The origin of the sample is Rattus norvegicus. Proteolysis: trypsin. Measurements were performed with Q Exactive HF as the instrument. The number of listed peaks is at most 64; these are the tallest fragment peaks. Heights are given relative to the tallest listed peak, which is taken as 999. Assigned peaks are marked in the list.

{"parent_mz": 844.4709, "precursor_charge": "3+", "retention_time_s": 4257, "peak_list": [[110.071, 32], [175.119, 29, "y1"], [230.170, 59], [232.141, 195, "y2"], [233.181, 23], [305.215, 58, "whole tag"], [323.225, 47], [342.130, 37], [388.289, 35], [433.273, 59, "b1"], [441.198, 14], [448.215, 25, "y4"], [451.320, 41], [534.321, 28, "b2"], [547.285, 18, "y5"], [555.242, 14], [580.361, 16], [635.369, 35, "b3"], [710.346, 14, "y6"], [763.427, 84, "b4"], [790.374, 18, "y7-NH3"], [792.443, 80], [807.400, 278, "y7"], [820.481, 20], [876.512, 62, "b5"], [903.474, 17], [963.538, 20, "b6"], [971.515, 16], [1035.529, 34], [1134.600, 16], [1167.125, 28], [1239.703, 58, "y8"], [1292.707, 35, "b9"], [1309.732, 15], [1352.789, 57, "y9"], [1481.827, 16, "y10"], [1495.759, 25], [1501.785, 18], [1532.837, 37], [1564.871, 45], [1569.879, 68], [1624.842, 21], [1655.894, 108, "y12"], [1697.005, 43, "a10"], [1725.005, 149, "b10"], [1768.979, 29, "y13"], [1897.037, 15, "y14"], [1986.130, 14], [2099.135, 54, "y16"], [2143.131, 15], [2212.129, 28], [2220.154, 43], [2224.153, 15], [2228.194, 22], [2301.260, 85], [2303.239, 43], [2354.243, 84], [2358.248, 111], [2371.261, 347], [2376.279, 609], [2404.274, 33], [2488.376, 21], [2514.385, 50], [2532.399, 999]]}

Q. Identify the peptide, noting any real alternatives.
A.
- (tmtpro)-QTTQISSELK(tmtpro)PYVTDGR (prob. 99%)

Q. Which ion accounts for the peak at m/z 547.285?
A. That peak, m/z 547.285, is y5: the last 5 residues (VTDGR), charge 1+.

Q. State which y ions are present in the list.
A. y1, y2, y4, y5, y6, y7, y8, y9, y10, y12, y13, y14 and y16.

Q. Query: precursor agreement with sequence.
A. The calculated m/z comes out at 844.4702, for an error of +0.8 ppm.

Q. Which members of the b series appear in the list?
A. b1, b2, b3, b4, b5, b6, b9 and b10.